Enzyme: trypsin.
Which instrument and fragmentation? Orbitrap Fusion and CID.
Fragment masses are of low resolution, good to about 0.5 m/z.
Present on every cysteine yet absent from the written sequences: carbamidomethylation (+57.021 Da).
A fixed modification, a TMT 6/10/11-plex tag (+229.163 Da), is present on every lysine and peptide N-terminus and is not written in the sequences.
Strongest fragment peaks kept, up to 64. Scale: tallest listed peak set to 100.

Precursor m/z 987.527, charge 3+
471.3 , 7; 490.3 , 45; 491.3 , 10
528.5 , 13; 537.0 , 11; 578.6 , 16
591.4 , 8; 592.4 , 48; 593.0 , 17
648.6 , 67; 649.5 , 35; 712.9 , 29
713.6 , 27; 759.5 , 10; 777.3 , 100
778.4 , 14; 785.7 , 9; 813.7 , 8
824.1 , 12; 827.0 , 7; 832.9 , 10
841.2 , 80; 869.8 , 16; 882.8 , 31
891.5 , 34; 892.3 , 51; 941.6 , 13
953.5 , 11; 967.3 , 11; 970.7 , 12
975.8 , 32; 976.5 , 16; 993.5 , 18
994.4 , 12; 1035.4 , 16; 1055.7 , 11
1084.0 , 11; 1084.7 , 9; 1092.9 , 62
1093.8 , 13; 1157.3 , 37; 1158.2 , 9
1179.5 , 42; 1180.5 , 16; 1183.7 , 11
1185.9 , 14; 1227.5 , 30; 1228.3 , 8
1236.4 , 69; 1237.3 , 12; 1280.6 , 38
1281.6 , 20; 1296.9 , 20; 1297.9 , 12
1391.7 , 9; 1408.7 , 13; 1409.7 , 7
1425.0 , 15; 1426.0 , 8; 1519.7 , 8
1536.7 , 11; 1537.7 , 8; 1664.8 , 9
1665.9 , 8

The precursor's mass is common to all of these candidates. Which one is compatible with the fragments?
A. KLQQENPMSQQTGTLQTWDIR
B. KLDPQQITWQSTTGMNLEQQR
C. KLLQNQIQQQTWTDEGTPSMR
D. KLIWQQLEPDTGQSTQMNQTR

Pick C, KLLQNQIQQQTWTDEGTPSMR. Compare the matched b and y ions: 4 for A, 4 for B, 30 for C and 5 for D.

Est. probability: 99%
Peak annotations:
- 471.3: b4++
- 490.3: y4
- 491.3: y4 13C
- 528.5: b5++
- 591.4: y5
- 592.4: b6++
- 712.9: b8++
- 777.3: y7
- 778.4: y7 13C
- 785.7: a3
- 813.7: b3
- 824.1: y14-H2O++
- 832.9: y14++
- 841.2: b10++
- 882.8: b11-H2O++
- 891.5: b11++
- 941.6: b4
- 953.5: y16++
- 975.8: b12-H2O++
- 993.5: y9
- 994.4: y9 13C
- 1035.4: b13++
- 1055.7: b5
- 1092.9: b14++
- 1157.3: b15++
- 1179.5: y10
- 1180.5: y10 13C
- 1183.7: b6
- 1185.9: b16++
- 1236.4: b17++
- 1280.6: y11
- 1281.6: y11 13C
- 1296.9: b7
- 1297.9: b7 13C
- 1391.7: y12-NH3
- 1408.7: y12
- 1409.7: y12 13C
- 1425.0: b8
- 1426.0: b8 13C
- 1519.7: y13-NH3
- 1536.7: y13
- 1537.7: y13 13C
- 1664.8: y14
- 1665.9: y14 13C